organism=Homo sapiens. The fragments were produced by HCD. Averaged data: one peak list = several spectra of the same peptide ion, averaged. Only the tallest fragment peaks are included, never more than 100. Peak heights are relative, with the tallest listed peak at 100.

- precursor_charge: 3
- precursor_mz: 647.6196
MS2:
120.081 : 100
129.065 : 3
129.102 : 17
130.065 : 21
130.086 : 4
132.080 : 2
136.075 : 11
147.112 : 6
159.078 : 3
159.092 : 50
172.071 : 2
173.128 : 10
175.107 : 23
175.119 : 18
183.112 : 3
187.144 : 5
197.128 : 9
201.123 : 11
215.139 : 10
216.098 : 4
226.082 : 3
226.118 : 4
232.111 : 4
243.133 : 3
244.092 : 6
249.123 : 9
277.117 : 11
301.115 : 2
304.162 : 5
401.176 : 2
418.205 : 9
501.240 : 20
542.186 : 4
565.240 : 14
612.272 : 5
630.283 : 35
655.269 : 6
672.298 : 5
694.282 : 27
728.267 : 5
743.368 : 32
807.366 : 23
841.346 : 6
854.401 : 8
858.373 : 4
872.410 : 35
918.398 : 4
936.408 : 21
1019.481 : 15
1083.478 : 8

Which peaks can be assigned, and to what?
Imm-F = 120.081; Imm-W = 159.092; int(GN) = 172.071; a2 = 173.128; y1 = 175.119; b2-H2O = 183.112; b2 = 201.123; int(EI-CO) = 215.139; int(NE-CO) = 216.098; int(NE-H2O) = 226.082; int(EI) = 243.133; int(NE) = 244.092; int(FE-CO) = 249.123; int(FE) = 277.117; int(GNE) = 301.115; y2 = 304.162; y3-NH3 = 401.176; y3 = 418.205; y4-CH4SO = 501.240; y4 = 565.240; y5-CH4SO = 630.283; b7-NH3 = 655.269; b7 = 672.298; y5 = 694.282; y6-CH4SO = 743.368; y6 = 807.366; b8-NH3 = 841.346; b8 = 858.373; y7-CH4SO = 872.410; y7-H2O = 918.398; y7 = 936.408; y8-CH4SO = 1019.481; y8 = 1083.478

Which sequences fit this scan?
* ISGNEGNWFEIEM[+15.9949]NER, probability 99%

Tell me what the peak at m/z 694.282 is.
Peak at m/z 694.282, assigned y5: the last 5 residues (EMNER), charge 1+.

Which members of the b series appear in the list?
b2, b7 and b8.